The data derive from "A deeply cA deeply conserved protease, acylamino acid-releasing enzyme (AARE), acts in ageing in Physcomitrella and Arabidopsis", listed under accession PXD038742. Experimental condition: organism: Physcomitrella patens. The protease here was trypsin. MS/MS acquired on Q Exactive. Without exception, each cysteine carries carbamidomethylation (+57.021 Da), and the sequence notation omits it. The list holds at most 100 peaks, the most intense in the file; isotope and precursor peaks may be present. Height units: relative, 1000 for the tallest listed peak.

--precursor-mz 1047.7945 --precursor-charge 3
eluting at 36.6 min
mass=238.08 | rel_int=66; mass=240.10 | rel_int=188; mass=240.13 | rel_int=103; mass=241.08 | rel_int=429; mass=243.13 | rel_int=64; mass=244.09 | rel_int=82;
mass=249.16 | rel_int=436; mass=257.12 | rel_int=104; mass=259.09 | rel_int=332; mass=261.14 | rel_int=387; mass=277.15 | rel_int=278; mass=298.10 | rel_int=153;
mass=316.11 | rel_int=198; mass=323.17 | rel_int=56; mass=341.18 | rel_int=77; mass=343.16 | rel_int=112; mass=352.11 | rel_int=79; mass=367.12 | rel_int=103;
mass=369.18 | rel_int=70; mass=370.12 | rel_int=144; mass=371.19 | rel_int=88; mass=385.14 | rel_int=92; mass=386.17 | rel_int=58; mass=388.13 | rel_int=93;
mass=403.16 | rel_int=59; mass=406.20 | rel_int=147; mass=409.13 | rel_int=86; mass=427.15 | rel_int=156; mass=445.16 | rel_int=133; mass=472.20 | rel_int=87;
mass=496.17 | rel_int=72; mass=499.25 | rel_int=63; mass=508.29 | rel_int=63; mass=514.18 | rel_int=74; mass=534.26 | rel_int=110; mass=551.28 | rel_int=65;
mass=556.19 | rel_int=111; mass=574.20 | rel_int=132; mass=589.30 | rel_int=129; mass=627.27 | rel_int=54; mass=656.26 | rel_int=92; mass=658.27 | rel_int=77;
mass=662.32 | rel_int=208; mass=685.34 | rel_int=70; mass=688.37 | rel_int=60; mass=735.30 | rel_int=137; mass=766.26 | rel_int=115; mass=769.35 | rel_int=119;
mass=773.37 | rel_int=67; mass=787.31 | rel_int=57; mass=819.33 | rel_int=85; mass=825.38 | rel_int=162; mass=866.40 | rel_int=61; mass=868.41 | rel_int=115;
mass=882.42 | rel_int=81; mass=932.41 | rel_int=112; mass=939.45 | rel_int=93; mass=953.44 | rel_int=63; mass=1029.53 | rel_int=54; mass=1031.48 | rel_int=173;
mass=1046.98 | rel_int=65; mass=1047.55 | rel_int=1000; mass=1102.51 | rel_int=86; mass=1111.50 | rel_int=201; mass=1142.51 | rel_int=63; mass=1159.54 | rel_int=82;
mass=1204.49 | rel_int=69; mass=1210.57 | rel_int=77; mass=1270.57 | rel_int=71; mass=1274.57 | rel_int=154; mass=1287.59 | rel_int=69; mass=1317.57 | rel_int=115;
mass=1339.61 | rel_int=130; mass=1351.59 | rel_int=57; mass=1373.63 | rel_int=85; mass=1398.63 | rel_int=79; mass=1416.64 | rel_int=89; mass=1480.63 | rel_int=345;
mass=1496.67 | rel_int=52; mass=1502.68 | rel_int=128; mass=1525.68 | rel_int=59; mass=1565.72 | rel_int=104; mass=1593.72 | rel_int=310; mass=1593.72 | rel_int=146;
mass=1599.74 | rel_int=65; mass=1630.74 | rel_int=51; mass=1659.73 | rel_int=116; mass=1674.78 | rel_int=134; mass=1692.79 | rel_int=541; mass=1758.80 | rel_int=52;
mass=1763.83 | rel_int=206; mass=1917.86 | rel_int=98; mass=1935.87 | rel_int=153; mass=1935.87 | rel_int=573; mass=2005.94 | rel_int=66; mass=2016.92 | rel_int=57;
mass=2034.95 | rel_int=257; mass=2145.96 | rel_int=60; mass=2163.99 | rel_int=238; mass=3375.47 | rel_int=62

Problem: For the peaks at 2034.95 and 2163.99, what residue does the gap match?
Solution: The gap is 129.04, which matches glutamate (E), residue mass 129.04.

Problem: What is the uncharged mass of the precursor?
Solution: 3140.362 Da, where the mass equals 3 times (m/z − 1.00728).

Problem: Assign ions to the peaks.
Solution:
  261.14 y2
  277.15 b2
  406.20 b3
  534.26 b4
  662.32 b5
  825.38 b6
  1351.59 b12
  1480.63 b13
  1593.72 b14
  1692.79 b15
  1763.83 b16
  1935.87 b18
  2034.95 b19
  2163.99 b20
  243.13 y2-H2O
  1674.78 b15-H2O
  1917.86 b18-H2O
  2016.92 b19-H2O
  2145.96 b20-H2O
  249.16 a2
  1565.72 a14
  244.09 AGD internal
  298.10 EGE-H2O internal
  316.11 EGE internal
  343.16 VAGD internal
  370.12 EEE-H2O internal
  371.19 LEQ internal
  386.17 EQQ internal
  388.13 EEE internal
  445.16 EGEE internal
  499.25 LEQQ internal

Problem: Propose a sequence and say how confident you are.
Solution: YLEQQYGTSGSHEIVAGDVEGEEEEGSIE
How sure: 99%
Other possibilities: none found

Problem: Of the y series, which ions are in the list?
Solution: y2.

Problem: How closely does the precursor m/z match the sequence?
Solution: Expected m/z 1047.7933; deviation +1.1 ppm.

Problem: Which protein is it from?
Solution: Large ribosomal subunit protein uL4c (LOC112277019, A0A7I4EQF3, Physcomitrium patens), residues 367 to 395.